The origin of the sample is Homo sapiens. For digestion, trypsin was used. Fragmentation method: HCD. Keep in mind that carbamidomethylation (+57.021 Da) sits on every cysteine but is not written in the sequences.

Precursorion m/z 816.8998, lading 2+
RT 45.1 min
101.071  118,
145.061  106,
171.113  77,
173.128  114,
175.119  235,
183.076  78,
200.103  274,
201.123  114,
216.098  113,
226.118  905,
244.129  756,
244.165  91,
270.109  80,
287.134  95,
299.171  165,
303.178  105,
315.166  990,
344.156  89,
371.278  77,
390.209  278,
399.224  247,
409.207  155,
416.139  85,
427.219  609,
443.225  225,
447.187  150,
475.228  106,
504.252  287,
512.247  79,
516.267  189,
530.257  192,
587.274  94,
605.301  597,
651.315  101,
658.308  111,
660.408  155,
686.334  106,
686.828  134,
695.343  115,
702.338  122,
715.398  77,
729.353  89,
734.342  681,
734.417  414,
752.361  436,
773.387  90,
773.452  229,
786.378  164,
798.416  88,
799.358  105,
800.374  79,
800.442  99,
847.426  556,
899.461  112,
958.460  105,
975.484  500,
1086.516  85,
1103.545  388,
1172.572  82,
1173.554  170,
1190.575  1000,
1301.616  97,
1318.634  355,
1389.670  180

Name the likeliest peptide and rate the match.
(carb)-TVAQSQQLETNSQR
Certainty: 0.99

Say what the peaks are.
175.12 → y1
303.18 → y2
390.21 → y3
504.25 → y4
605.30 → y5
734.34 → y6
847.43 → y7
975.48 → y8
1103.55 → y9
1190.58 → y10
1318.63 → y11
1389.67 → y12
695.34 → y12++
145.06 → b1
244.13 → b2
315.17 → b3
443.23 → b4
530.26 → b5
786.38 → b7
899.46 → b8
958.46 → y8-NH3
1086.52 → y9-NH3
1172.57 → y10-H2O
1173.55 → y10-NH3
587.27 → y10-NH3++
1301.62 → y11-NH3
686.33 → y12-H2O++
686.83 → y12-NH3++
226.12 → b2-H2O
512.25 → b5-H2O
171.11 → internal VA
200.10 → internal AQ
216.10 → internal QS
287.13 → internal AQS
299.17 → internal VAQ
344.16 → internal QSQ
101.07 → Q immonium

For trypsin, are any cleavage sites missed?
There are none.

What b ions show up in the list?
b1, b2, b3, b4, b5, b7 and b8.

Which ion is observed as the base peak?
The peak at m/z 1190.575 is assigned to y10, which represents the last 10 residues (SQQLETNSQR), charge 1+.

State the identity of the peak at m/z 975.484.
It is y8 at m/z 975.484: the last 8 residues (QLETNSQR), charge 1+.